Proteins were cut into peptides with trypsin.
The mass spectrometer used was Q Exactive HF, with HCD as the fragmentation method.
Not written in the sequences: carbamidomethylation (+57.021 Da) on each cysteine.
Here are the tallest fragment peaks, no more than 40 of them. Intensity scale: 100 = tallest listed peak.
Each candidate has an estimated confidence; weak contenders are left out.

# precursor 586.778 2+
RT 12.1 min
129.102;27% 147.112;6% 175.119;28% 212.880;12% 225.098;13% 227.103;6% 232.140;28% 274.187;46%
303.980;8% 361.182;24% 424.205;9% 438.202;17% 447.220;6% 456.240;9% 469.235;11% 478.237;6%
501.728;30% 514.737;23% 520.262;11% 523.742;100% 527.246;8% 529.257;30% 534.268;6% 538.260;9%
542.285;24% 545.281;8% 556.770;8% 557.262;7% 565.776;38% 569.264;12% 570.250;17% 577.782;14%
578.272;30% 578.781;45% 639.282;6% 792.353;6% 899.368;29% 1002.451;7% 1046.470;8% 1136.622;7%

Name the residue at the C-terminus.
That is arginine (R).

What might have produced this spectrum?
#1 SHREEMEVR - secure

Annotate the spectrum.
175.12	y1
225.10	b2
274.19	y2
534.27	y4
639.28	b5
792.35	y6
899.37	b7

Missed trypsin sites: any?
It contains 1, located after R3.

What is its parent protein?
Core-binding factor subunit beta (CBFB, Q13951), residues 159 to 167.

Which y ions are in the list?
y1, y2, y4 and y6.